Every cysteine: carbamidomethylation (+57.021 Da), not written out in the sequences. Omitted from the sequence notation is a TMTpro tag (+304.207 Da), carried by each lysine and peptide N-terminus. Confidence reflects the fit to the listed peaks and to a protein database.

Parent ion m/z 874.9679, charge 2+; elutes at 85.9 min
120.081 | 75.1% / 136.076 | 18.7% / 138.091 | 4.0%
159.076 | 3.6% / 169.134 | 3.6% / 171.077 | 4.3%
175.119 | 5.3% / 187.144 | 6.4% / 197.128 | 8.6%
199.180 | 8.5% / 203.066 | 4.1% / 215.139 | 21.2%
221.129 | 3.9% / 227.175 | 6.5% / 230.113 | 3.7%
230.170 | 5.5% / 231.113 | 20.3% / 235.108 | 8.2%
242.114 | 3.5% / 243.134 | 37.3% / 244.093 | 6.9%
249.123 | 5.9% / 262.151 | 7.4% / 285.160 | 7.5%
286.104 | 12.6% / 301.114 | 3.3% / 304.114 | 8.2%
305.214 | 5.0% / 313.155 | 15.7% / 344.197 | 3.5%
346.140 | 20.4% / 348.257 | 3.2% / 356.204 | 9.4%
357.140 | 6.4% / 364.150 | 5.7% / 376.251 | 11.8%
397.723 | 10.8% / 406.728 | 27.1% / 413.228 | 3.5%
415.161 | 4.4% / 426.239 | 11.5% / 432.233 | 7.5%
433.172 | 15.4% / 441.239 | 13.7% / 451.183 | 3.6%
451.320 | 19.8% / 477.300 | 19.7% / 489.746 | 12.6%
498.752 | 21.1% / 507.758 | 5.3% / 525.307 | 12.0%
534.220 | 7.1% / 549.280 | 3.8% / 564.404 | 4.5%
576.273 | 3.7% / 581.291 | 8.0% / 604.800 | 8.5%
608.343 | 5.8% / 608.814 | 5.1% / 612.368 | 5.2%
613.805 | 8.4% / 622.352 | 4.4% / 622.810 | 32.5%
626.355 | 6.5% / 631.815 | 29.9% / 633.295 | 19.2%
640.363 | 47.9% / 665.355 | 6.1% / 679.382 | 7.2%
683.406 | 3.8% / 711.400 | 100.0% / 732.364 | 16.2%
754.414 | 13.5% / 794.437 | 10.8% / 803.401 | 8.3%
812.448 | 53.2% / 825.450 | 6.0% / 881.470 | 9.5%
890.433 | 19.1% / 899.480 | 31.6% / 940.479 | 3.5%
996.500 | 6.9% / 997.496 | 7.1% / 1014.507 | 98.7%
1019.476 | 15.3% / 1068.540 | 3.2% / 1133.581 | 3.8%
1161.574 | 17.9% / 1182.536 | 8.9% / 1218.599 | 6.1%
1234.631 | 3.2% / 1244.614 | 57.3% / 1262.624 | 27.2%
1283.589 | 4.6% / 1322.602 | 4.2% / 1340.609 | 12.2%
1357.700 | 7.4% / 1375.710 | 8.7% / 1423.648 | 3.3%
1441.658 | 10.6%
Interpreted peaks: 711.400 b4; 1014.507 b7; 120.081 Imm-F; 1244.614 b9-H2O; 812.448 b5; 640.363 b3; 243.134 y2-H2O; 899.480 b6; 1262.624 b9; 215.139 internal-TL; 346.140 internal-DFT-H2O; 231.113 internal-FT-H2O; 477.300 b2; 136.076 Imm-Y; 1161.574 b8; 286.104 internal-TSD-H2O; 376.251 b1; 794.437 b5-H2O; 881.470 b6-H2O; 1375.710 b10; 197.128 internal-TL-H2O; 199.180 internal-LL-CO; 235.108 internal-YA; 304.114 internal-TSD; 1357.700 b10-H2O; 997.496 b7-H2O 13C; 996.500 b7-H2O; 227.175 internal-LL; 187.144 internal-TL-CO; 249.123 internal-FT; 364.150 internal-DFT; 612.368 a3; 305.214 intact tag; 622.352 b3-H2O; 203.066 internal-SD; 221.129 internal-FT-CO; 683.406 a4; 1133.581 a8; 451.183 internal-TSDF; 348.257 a1; 1234.631 a9
Call: ATYATSDFTLLEL
Reliability: 99%
Other contenders: none in contention
Calculated monoisotopic mass: 1747.9205 Da
Error: +0.4 ppm
Explained intensity: 60%
Bonds covered: 10 of 12
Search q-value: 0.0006
Protein match: Protease 1 (P15636)
Protein positions: 312-324

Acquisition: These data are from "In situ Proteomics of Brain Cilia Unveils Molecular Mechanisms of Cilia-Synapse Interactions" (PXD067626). This sample is of Mus musculus origin. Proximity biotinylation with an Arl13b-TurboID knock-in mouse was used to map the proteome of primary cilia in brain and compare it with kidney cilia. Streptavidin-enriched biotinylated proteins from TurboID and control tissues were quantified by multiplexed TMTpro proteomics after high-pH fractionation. Recorded for this sample: extract: streptavidin-enriched biotinylated proteins; fraction: fraction 5. Proteolysis was carried out with trypsin. Note that fragmentation was by HCD.